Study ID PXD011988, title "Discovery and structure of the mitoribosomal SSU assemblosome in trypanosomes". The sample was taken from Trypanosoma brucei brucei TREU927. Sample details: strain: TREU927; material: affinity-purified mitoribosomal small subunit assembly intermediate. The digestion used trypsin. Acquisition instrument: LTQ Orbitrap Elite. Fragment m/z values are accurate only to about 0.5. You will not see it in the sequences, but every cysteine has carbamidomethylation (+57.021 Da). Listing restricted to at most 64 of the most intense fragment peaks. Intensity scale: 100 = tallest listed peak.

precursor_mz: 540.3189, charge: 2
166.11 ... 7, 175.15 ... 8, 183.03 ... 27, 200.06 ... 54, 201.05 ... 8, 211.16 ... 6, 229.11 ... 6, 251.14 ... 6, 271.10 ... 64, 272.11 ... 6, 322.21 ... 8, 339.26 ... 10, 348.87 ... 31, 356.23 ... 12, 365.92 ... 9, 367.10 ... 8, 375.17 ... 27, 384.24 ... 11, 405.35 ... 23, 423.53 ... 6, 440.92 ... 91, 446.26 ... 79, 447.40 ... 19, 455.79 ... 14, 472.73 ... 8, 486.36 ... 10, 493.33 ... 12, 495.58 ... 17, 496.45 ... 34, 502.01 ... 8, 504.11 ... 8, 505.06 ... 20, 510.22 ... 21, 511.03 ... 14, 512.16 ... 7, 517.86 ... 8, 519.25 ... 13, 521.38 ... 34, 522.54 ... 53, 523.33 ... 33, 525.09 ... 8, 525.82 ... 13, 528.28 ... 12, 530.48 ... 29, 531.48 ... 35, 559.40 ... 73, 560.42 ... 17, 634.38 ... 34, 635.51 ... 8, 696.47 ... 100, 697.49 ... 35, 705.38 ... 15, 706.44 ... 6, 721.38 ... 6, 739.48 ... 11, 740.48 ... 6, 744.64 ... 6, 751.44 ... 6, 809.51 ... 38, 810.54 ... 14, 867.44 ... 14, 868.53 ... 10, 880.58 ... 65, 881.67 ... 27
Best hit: AQALHIASLR (high, 99%)
Mods: none | Elemental formula: C47H82N16O13 | Monoisotopic mass: 1078.6247 Da | Explained intensity: 69% | Cleavages seen: 8 of 9 | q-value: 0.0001 | Source protein: DRBM domain-containing protein (Tb03.28C22.80, Q57WD9) | Position in protein: 1182-1191 | Neutral mass: 1078.623 Da
Peak assignments: [(175.15, "y1+"), (375.17, "y3+"), (446.26, "y4+"), (559.40, "y5+"), (696.47, "y6+"), (348.87, "y6++"), (809.51, "y7+"), (405.35, "y7++"), (880.58, "y8+"), (440.92, "y8++"), (505.06, "y9++"), (200.06, "b2+"), (271.10, "b3+"), (384.24, "b4+"), (521.38, "b5+"), (634.38, "b6+"), (705.38, "b7+"), (183.03, "b2-NH3+"), (356.23, "a4+"), (493.33, "a5+"), (531.48, "p-H2O++"), (447.40, "y4+ M+1"), (560.42, "y5+ M+1"), (635.51, "b6+ M+1"), (697.49, "y6+ M+1"), (706.44, "b7+ M+1"), (810.54, "y7+ M+1"), (881.67, "y8+ M+1")]